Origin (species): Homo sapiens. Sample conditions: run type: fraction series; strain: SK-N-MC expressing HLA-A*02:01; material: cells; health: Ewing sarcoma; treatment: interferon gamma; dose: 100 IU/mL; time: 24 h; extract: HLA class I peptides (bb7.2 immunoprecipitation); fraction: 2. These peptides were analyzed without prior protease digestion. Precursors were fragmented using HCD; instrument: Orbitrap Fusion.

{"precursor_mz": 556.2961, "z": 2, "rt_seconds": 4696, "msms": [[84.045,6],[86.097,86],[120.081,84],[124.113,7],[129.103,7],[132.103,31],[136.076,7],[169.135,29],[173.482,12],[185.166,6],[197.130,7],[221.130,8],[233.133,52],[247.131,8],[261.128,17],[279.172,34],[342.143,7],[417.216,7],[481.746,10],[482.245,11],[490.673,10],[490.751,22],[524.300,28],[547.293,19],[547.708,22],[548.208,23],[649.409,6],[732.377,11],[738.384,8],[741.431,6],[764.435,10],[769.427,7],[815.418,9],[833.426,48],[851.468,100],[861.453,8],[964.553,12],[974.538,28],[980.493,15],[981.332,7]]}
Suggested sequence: M(+15.99)LSDRLTFL
Posterior probability: 99%
Modified residues: oxidation on M1; Chemical formula: C49H82N12O15S; Intensity explained: 75%; Observed mass: 1110.578 Da
Peak labels: y7 851.468, immonium L/I 86.097, immonium F 120.081, a2 233.133, b7 833.426, y2 279.172, y1 132.103, precursor-CH4SO++ 524.300, b8++ 490.751, precursor-H2O++ 547.293, b2 261.128, b8 980.493, y8 964.553, b6 732.377, b8-H2O++ iso1 482.245, y6 764.435, b8-H2O++ 481.746, b7-H2O 815.418, b2-CH4SO 197.130, b7++ 417.216, b7-CH4SO 769.427, y5 649.409